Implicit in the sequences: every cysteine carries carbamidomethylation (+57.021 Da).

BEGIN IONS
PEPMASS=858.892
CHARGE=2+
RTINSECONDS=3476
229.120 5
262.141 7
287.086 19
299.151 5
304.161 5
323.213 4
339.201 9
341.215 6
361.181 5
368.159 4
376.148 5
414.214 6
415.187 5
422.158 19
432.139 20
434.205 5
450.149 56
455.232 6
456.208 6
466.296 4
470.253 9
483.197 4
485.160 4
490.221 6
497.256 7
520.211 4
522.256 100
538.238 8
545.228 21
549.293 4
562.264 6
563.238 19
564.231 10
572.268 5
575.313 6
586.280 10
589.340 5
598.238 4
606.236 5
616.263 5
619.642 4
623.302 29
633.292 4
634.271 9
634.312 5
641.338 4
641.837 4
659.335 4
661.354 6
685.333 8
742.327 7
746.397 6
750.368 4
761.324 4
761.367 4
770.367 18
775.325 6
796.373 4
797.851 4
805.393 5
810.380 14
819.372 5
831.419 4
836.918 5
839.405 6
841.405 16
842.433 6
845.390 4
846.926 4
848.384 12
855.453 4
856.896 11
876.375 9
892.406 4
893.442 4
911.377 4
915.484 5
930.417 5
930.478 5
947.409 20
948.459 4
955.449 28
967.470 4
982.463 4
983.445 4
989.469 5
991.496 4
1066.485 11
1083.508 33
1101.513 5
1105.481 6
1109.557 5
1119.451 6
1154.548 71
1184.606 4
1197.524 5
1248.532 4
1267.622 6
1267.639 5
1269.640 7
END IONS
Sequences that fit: {"[Acetyl]-EDYLAQNAFTPYDK": "85%"}
Modifications: acetylation on the N-terminus; Matched intensity: 56%; Cleavages seen: 10 of 13; Residues whose order the peaks leave open: E1-D2, P11-Y12, D13-K14
Marked peaks: y4 (522.26), y10 (1154.55), b3 (450.15), y9 (1083.51), y5 (623.30), y8 (955.45), b4-H2O (545.23), b8 (947.41), b3-H2O (432.14), b4 (563.24), b2 (287.09), a3 (422.16), y6 (770.37), y7 (841.41), y9-NH3 (1066.49), b5 (634.27), b7 (876.38), y2 (262.14), internal-PYD (376.15), y11 (1267.64), internal-NAFT (434.21), y11 2+ (634.31), b5-H2O (616.26)

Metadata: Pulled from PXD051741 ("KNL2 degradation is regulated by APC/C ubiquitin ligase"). Sample origin: Arabidopsis thaliana. Digestion was done with trypsin. MS instrument: maXis.